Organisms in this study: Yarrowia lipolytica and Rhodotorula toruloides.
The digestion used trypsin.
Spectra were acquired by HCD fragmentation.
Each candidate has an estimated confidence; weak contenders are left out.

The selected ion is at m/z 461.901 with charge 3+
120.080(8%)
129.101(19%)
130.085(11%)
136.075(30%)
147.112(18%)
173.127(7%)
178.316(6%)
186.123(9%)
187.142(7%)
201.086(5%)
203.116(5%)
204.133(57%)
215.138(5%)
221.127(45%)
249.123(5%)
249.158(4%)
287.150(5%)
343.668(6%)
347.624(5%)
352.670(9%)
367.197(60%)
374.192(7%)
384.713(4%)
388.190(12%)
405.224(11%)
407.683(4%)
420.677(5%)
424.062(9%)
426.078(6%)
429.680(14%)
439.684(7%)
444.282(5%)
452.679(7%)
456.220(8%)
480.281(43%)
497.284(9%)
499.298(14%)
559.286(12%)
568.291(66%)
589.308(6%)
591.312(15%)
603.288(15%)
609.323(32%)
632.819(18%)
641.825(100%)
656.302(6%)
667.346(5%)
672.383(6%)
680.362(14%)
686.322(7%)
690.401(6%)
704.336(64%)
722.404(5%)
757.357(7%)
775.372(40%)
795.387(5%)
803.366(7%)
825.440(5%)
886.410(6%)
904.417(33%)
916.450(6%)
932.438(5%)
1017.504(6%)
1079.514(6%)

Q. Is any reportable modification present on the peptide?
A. No, none to report.

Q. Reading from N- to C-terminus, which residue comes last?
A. Residue: lysine (K).

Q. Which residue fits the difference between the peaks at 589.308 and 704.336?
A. The gap equals 115.028 and corresponds to aspartate (D), which has a residue mass of 115.027.

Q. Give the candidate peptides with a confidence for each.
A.
* TFRPSDAELYGK (99%)

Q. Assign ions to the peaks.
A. 120.080: imm(F) | 129.101: y1-H2O | 130.085: y1-NH3 | 136.075: imm(Y) | 147.112: y1 | 186.123: y2-H2O | 201.086: int AE | 203.116: b3²⁺ | 204.133: y2 | 221.127: a2 | 249.123: b2 | 343.668: b6-H2O²⁺ | 352.670: b6²⁺ | 367.197: y3 | 388.190: b7²⁺ | 405.224: b3 | 456.220: int RPSD | 480.281: y4 | 559.286: y10-H2O²⁺ | 568.291: y10²⁺ | 589.308: b5 | 591.312: y5-H2O | 609.323: y5 | 632.819: y11-H2O²⁺ | 641.825: y11²⁺ | 680.362: y6 | 686.322: b6-H2O | 704.336: b6 | 757.357: b7-H2O | 775.372: b7 | 795.387: y7 | 886.410: b8-H2O | 904.417: b8 | 1017.504: b9

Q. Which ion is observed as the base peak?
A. That's y11²⁺ at m/z 641.825, in other words the last 11 residues (FRPSDAELYGK), charge 2+.

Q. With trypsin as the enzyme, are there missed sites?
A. No, none.